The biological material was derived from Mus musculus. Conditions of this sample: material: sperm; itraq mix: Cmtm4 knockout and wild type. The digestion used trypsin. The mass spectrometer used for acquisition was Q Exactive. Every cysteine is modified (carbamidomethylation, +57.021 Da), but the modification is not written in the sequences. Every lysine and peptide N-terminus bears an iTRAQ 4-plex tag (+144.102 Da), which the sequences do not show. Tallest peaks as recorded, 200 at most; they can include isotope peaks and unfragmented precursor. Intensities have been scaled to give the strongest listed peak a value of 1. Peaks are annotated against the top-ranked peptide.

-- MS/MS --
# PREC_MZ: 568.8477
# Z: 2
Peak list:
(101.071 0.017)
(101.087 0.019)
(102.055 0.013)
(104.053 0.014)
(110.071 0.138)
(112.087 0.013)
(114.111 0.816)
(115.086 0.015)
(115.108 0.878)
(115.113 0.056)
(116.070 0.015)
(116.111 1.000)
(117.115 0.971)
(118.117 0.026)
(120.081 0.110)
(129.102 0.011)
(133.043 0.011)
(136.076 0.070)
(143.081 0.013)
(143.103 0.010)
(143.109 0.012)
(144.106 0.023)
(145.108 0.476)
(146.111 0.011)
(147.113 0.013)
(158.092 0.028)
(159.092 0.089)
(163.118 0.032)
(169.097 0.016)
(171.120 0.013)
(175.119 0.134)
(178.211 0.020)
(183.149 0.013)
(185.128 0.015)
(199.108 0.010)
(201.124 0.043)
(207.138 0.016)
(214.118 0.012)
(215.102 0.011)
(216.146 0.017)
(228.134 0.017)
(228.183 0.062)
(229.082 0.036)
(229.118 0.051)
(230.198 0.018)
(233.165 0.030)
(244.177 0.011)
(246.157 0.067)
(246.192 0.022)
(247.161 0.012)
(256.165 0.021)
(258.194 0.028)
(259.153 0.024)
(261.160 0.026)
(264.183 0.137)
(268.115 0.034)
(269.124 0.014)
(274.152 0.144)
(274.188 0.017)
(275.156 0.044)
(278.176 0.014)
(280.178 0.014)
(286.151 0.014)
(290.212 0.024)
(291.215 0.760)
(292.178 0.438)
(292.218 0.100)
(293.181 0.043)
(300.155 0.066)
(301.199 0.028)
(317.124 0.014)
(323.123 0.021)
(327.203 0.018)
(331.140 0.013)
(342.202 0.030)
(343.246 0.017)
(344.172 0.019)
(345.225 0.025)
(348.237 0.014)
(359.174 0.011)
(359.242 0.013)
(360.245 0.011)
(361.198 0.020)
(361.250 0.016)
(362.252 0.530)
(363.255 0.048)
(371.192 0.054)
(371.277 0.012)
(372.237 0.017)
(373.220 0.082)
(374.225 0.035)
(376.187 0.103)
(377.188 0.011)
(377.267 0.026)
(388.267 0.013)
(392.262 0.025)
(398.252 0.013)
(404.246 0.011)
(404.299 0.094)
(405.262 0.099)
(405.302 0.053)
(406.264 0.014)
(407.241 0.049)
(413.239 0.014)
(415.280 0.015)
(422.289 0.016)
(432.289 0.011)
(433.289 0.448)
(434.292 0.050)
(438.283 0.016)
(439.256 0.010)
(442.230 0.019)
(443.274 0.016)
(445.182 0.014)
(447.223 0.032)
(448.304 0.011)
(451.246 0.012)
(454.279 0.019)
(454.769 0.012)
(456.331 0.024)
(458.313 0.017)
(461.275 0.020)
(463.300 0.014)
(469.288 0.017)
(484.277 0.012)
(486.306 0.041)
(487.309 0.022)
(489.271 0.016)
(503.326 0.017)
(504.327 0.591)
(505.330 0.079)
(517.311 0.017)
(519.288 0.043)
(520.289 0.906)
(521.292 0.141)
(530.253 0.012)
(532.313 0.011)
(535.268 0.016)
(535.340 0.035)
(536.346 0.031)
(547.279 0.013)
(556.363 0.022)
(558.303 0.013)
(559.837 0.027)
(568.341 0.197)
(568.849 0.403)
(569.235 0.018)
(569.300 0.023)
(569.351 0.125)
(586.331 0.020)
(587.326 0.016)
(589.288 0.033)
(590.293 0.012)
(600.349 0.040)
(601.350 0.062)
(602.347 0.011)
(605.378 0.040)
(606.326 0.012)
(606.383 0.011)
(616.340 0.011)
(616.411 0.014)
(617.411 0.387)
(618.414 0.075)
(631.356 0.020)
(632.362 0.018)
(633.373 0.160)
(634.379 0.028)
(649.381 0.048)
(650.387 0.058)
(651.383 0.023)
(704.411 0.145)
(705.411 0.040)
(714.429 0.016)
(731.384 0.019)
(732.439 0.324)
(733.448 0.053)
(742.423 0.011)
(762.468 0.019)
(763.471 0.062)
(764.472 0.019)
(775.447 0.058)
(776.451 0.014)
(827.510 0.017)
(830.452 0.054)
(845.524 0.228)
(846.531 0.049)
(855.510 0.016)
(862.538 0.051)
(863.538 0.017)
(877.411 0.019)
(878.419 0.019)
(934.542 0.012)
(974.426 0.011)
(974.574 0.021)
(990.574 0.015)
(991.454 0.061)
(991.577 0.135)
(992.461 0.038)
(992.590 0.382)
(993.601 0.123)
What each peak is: y1 +K at 291.215, y2 +A at 362.252, y3 +A at 433.289, y4 +A at 504.327, y5 +I at 617.411, y6 +D at 732.439, y7 +I at 845.524, b1 +F at 292.178, b2 +I at 405.262, b3 +D at 520.289, b4 +I at 633.373, b5 +A at 704.411, b6 +A at 775.447, y1-NH3 at 274.188, y2-NH3 at 345.225, y3-H2O at 415.280, y6-H2O at 714.429, y7-H2O at 827.510, a1 at 264.183, a2 at 377.267, a4 at 605.378, p²⁺ at 568.849, int AA-CO at 115.086, int AA at 143.081, int IA at 185.128, int ID-CO at 201.124, int AAA at 214.118, int ID at 229.118, int IAA at 256.165, int DIA at 300.155, int IAAA at 327.203, int IDI at 342.202, int DIAA at 371.192, int IDIA at 413.239, imm. F at 120.081, intact tag at 145.108, reporter at 114.111, reporter at 115.108, reporter at 115.113, reporter at 116.111, reporter at 117.115, reporter M+1 at 118.117, intact tag M+1 at 146.111, y1 M+1 at 292.218, b1 M+1 at 293.181, y2 M+1 at 363.255, b2 M+1 at 406.264, y3 M+1 at 434.292, y4 M+1 at 505.330, b3 M+1 at 521.292, p²⁺ M+1 at 569.351, a4 M+1 at 606.383, y5 M+1 at 618.414, b4 M+1 at 634.379, b5 M+1 at 705.411, y6 M+1 at 733.448, b6 M+1 at 776.451, y7 M+1 at 846.531
Hits: {"FIDIAAAK": "99%"}
Mods: only the fixed ones
Elemental formula: C48[13C]6H89N11[15N]2O13
Intensity explained: 72%
Observed mass: 1135.681 Da
Residues the ladder does not order: none